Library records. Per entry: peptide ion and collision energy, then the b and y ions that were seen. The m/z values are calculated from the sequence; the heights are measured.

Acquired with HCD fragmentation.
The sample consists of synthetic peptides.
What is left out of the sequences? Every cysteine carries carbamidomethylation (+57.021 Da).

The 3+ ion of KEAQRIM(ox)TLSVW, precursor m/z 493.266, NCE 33
205.10 100 y1+
258.14 3 b2+
304.17 6 y2+
329.18 1 b3+
437.23 5 b7++
487.76 11 b8++
544.30 16 b9++
587.82 32 b10++
613.34 2 b5+
637.35 5 b11++
726.43 1 b6+
873.46 2 b7+
1174.62 2 b10+

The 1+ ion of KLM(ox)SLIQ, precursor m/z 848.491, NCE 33
147.08 34 y1+
242.19 13 b2+
260.16 26 y2+
373.24 4 y3+
389.22 38 b3+
460.28 7 y4+
476.25 23 b4+
589.34 99 b5+
607.31 5 y5+
702.42 100 b6+

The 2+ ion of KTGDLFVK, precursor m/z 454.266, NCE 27
147.11 32 y1+
230.15 4 b2+
246.18 14 y2+
393.25 7 y3+
402.20 6 b4+
506.33 14 y4+
515.28 5 b5+
621.36 2 y5+
662.35 15 b6+
678.38 44 y6+
761.42 28 b7+
779.43 100 y7+